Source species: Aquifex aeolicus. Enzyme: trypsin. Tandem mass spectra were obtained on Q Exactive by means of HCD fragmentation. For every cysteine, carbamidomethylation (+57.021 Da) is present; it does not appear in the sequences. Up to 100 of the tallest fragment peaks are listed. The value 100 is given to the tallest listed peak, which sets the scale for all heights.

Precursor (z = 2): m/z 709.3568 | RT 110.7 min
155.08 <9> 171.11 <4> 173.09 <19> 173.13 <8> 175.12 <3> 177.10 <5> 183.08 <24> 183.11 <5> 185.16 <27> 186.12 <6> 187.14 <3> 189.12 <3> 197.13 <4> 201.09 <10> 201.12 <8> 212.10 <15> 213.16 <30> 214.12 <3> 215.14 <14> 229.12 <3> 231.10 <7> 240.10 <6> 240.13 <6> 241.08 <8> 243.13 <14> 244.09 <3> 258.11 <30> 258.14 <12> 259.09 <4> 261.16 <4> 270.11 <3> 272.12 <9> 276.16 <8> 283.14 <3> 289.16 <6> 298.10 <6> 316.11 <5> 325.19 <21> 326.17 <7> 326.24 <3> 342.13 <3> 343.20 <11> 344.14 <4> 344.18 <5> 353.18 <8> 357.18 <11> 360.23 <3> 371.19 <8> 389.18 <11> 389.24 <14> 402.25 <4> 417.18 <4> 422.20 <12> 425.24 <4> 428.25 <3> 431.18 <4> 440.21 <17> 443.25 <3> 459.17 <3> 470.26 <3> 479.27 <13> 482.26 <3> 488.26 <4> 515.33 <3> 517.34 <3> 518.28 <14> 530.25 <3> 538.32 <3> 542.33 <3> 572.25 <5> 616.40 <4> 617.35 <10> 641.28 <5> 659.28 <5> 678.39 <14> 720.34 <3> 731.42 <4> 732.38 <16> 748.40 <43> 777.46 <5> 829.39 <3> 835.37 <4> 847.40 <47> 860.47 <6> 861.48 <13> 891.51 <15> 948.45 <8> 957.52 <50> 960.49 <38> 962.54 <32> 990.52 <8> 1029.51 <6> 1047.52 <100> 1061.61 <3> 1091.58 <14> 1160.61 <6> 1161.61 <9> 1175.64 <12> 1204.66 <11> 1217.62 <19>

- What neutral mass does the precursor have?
  1416.699 Da; that is (m/z − 1.00728) times 2.

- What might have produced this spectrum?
    EAGLSLDDVELEK	very strong

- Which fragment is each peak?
  276.16,y2
389.24,y3
518.28,y4
617.35,y5
732.38,y6
847.40,y7
960.49,y8
1047.52,y9
1160.61,y10
1217.62,y11
201.09,b2
258.11,b3
371.19,b4
258.14,y2-H2O
829.39,y7-H2O
1029.51,y9-H2O
183.08,b2-H2O
240.10,b3-H2O
353.18,b4-H2O
440.21,b5-H2O
173.09,a2
343.20,a4
344.14,internal-LDD
431.18,internal-SLDD
459.17,internal-DDVE
1161.61,y10+i

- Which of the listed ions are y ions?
  y2, y3, y4, y5, y6, y7, y8, y9, y10 and y11.